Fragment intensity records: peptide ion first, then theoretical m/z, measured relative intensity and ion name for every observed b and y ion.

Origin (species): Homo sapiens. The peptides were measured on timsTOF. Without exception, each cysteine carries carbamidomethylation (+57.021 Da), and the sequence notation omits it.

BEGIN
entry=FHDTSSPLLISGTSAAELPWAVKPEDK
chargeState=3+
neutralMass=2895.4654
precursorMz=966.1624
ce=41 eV
MZ,Relative,annotation
285.1346,0.50,b2
338.1403,0.62,b6++
400.1616,0.40,b3
488.2351,0.59,y4
535.2875,1.00,y9++
616.3301,0.44,y5
628.3195,0.47,b12++
675.2733,0.37,b6
722.3594,0.92,b14++
727.3879,0.80,y13++
757.8779,0.88,b15++
786.4356,0.45,y7
885.4101,0.35,b8
972.5149,0.74,y8
998.4942,0.27,b9
1006.5386,0.59,y19++
1069.5676,0.33,y9
1111.5782,0.41,b10
1182.6517,0.32,y10
1198.6390,0.28,y23++
1255.6317,0.48,b12
1306.6764,0.37,y25++
1382.7314,0.70,y12
END

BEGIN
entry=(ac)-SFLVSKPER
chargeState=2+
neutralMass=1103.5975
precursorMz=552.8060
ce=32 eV
MZ,Relative,annotation
277.1183,0.36,b2
390.2024,0.42,b3
401.2143,0.48,y3
489.2708,0.66,b4
529.3093,0.30,y4
576.3028,0.27,b5
616.3413,1.00,y5
715.4097,0.26,y6
828.4938,0.82,y7
930.4931,0.13,b8
END

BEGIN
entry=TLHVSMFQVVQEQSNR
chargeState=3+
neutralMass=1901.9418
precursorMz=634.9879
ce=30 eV
MZ,Relative,annotation
352.1979,0.24,b3
376.1939,0.25,y3
381.1805,0.88,y6++
472.7366,1.00,b8++
504.2525,0.43,y4
522.2708,0.47,b9++
538.2984,0.27,b5
633.2951,0.61,y5
669.3389,0.46,b6
761.3536,0.41,y6
816.4073,0.54,b7
860.4221,0.74,y7
944.4658,0.52,b8
959.4905,0.43,y8
1043.5343,0.99,b9
END

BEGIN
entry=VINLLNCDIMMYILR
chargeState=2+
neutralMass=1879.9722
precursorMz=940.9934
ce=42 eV
MZ,Relative,annotation
213.1598,0.38,b2
288.2030,0.25,y2
327.2027,0.69,b3
401.2871,0.56,y3
440.2867,0.74,b4
553.3708,0.57,b5
564.3504,0.62,y4
667.4138,0.80,b6
695.3909,0.52,y5
826.4314,0.73,y6
827.4444,0.50,b7
939.5154,0.52,y7
942.4713,0.50,b8
1054.5424,0.64,y8
1055.5554,0.31,b9
1186.5958,1.00,b10
1214.5730,0.27,y9
1317.6364,1.00,b11
1328.6160,0.36,y10
1441.7001,0.32,y11
1668.8270,0.39,y13
END

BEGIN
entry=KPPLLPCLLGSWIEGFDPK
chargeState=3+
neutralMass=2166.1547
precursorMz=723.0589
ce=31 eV
MZ,Relative,annotation
323.2078,0.38,b3
403.7333,0.85,b7++
460.2753,1.00,b8++
549.3759,0.67,b5
563.2824,0.54,y5
588.8441,0.38,b11++
692.3250,0.62,y6
805.4091,0.67,y7
919.5434,0.32,b8
962.5055,0.34,b17++
971.5108,0.44,y17++
991.4883,0.52,y8
1032.6274,0.41,b9
1078.5204,0.28,y9
1135.5419,0.62,y10
1176.6809,0.57,b11
END

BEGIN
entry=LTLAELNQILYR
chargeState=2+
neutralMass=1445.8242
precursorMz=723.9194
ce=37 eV
MZ,Relative,annotation
215.1390,0.46,b2
328.2231,0.26,b3
338.1823,0.46,y2
399.2602,0.38,b4
451.2664,0.35,y3
528.3028,0.43,b5
564.3504,0.55,y4
641.3868,0.38,b6
692.4090,0.57,y5
755.4298,0.25,b7
806.4519,0.91,y6
883.4883,0.30,b8
919.5359,1.00,y7
996.5724,0.34,b9
1048.5786,0.78,y8
1109.6565,0.16,b10
1119.6157,0.23,y9
1232.6997,0.28,y10
1272.7198,0.18,b11
1333.7474,0.09,y11
END

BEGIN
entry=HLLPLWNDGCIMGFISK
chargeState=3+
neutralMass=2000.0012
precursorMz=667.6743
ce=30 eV
MZ,Relative,annotation
347.2289,0.46,y3
364.2343,0.53,b3
380.7289,0.62,b6++
478.2406,0.36,y8++
494.2973,0.24,y4
495.2638,0.44,b8++
551.3188,0.43,y5
564.2648,0.35,y10++
574.3712,0.58,b5
621.2863,0.77,y11++
660.3319,0.38,b11++
682.3593,0.75,y6
714.3259,0.67,y12++
760.4504,0.21,b6
795.4433,0.47,y7
874.4934,0.50,b7
955.4740,0.23,y8
1012.4954,0.15,y9
1046.5417,0.34,b9
1127.5223,0.27,y10
1206.5724,0.32,b10
1241.5653,1.00,y11
END

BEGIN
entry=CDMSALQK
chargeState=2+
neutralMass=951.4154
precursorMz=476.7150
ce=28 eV
MZ,Relative,annotation
275.1714,0.94,y2
276.0649,0.26,b2
388.2554,0.21,y3
407.1053,0.62,b3
459.2926,1.00,y4
494.1374,0.52,b4
546.3246,0.94,y5
565.1745,0.40,b5
677.3651,0.71,y6
678.2585,0.51,b6
792.3920,0.39,y7
END

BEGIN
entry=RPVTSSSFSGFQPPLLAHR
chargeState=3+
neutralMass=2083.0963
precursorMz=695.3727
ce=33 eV
MZ,Relative,annotation
402.2480,0.94,y7++
466.2773,0.46,y8++
577.2855,0.81,b11++
641.3148,0.58,b12++
706.4359,0.27,y6
715.3734,0.39,b7
803.4886,1.00,y7
862.4418,0.37,b8
931.5472,0.76,y8
949.4738,0.48,b9
1006.4952,0.25,b10
1153.5636,0.38,b11
1281.6222,0.52,b12
1369.7375,0.36,y12
END

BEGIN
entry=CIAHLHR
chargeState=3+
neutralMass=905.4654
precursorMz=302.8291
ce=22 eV
MZ,Relative,annotation
281.6641,0.92,y4++
312.1779,0.56,y2
317.1826,0.63,y5++
345.1591,0.30,b3
425.2619,1.00,y3
562.3209,0.20,y4
633.3580,0.28,y5
END